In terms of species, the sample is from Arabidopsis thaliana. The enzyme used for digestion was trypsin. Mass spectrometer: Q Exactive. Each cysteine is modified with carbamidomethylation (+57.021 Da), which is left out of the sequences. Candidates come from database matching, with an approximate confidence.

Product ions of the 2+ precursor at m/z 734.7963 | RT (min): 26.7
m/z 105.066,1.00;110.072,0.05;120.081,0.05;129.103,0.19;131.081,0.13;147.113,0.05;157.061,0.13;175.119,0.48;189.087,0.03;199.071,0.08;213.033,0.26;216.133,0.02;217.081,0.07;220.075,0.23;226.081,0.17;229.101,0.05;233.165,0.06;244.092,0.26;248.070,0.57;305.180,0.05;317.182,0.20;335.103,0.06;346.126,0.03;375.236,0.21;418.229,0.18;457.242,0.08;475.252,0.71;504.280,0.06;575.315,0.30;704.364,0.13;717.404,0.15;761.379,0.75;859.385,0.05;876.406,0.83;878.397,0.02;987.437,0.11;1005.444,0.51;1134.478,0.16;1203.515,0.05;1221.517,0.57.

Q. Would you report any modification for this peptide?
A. Yes, it bears deamidation on N6.

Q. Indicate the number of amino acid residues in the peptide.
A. 13 amino acid residues.

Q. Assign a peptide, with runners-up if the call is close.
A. SCSEEN[Deamidated]GEAETVR
Confidence: firm, 99%
Close rivals: none

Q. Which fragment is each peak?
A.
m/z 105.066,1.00 ?;110.072,0.05 ?;120.081,0.05 ?;129.103,0.19 ?;131.081,0.13 ?;147.113,0.05 ?;157.061,0.13 ?;175.119,0.48 y1;189.087,0.03 internal SE-CO;199.071,0.08 internal SE-H2O;213.033,0.26 ?;216.133,0.02 ?;217.081,0.07 internal SE;220.075,0.23 a2;226.081,0.17 ?;229.101,0.05 ?;233.165,0.06 ?;244.092,0.26 ?;248.070,0.57 b2;305.180,0.05 ?;317.182,0.20 ?;335.103,0.06 b3;346.126,0.03 internal SEE;375.236,0.21 y3;418.229,0.18 ?;457.242,0.08 ?;475.252,0.71 ?;504.280,0.06 y4;575.315,0.30 y5;704.364,0.13 y6;717.404,0.15 ?;761.379,0.75 y7;859.385,0.05 y8-NH3;876.406,0.83 y8;878.397,0.02 ?;987.437,0.11 y9-H2O;1005.444,0.51 y9;1134.478,0.16 y10;1203.515,0.05 y11-H2O;1221.517,0.57 y11.

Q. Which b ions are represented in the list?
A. b2 and b3.

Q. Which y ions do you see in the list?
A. y1, y3, y4, y5, y6, y7, y8, y9, y10 and y11.

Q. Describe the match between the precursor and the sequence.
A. Expected m/z 734.7965; deviation -0.2 ppm.

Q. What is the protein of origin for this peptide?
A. Cytochrome P450 705A5 (CYP705A5, Q9FI39), residues 202 to 214 (shared; other genes: 1).